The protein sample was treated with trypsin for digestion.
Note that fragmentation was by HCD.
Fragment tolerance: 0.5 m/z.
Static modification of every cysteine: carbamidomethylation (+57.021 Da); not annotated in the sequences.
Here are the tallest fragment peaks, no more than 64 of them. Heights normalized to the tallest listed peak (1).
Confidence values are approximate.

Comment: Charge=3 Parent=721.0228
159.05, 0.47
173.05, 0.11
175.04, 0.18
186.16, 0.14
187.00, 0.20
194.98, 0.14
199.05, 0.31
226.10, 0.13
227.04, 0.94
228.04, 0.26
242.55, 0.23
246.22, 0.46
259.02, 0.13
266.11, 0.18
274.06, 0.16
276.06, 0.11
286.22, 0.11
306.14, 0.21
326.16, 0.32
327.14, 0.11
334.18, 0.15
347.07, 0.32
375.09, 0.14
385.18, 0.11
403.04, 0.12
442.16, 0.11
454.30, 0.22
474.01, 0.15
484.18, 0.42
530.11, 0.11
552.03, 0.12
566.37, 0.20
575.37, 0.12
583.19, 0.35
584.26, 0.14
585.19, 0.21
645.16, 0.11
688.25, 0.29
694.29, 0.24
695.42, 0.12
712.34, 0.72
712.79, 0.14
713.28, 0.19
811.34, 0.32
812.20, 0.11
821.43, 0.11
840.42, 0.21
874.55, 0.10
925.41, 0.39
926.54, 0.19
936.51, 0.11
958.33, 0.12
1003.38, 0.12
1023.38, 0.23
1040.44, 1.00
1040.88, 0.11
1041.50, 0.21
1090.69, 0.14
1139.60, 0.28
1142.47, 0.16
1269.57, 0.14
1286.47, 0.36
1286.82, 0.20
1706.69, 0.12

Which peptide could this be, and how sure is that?
PEVQFSWFVDDVEVHTAR
Certainty: 0.90

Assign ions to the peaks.
227.04: b2
712.34: y6
159.05: immonium W
246.22: y2
484.18: y4
583.19: y5
326.16: b3
811.34: y7
347.07: y3
199.05: a2
688.25: b6
694.29: y6-H2O
242.55: y4 2+
454.30: b4
175.04: y1
1269.57: y11-H2O
958.33: b16 2+
1003.38: b8-H2O
695.42: y6-H2O iso1
812.20: y7 iso1